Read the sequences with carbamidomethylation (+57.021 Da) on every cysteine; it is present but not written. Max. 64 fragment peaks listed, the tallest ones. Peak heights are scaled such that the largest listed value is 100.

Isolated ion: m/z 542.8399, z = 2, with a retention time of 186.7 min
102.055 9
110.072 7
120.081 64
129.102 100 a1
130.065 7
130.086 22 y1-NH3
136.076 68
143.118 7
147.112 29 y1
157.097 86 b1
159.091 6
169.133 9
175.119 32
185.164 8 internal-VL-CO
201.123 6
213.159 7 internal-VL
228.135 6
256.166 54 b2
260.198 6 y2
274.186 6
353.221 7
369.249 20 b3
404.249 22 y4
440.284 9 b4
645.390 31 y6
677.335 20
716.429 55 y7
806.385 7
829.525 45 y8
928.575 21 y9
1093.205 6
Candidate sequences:
#1 [Carbamyl]-IVLALQSGLK - good
Error: +0.0 ppm | Backbone bonds with an ion: 7 of 9 | Observed mass: 1083.665 Da | Residues the ladder does not order: L5-Q6, S7-G8

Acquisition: The digesting enzyme was trypsin. The mass spectrometer used for acquisition was Q Exactive.